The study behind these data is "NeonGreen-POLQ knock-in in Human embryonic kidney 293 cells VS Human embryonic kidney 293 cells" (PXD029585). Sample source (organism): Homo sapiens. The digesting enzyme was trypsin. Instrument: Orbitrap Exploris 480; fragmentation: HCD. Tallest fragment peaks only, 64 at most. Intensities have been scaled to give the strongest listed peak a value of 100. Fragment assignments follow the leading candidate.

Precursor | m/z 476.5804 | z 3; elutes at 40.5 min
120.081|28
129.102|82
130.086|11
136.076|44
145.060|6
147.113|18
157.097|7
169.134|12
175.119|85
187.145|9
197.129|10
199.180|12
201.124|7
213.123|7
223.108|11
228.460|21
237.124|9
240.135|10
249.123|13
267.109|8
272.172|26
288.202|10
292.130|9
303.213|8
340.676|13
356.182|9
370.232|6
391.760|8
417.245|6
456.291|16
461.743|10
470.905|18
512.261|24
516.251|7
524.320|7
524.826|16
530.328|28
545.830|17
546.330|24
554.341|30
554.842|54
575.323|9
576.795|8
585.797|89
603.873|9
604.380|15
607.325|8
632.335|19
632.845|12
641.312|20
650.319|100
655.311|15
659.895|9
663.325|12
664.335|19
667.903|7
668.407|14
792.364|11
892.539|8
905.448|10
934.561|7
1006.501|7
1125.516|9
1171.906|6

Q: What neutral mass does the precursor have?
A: Computed: 1426.719 Da. Method: (m/z − 1.00728) × 3.

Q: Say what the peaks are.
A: 120.081 is imm. F, 175.119 is y1+, 240.135 is b2-H2O+, 340.676 is y5++, 461.743 is y7++, 470.905 is p-NH3+++, 512.261 is y8++, 516.251 is y4-NH3+, 576.795 is y9-H2O++, 585.797 is y9++, 641.312 is y10-H2O++, 650.319 is y10++, 663.325 is y5-NH3+, 792.364 is y6-NH3+, 905.448 is y7-NH3+, 1006.501 is y8-NH3+

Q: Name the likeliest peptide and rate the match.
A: KEFTLEFSRDR (99%)

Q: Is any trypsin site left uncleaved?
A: Missed sites: 2, after K1 and R9.

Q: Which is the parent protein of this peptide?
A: Sarcoplasmic/endoplasmic reticulum calcium ATPase 1 (ATP2A1, O14983), residues 481 to 491; it is shared, with other genes numbering 2.

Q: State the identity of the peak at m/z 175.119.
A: Identity of m/z 175.119: y1+ - the last residue (R), charge 1+.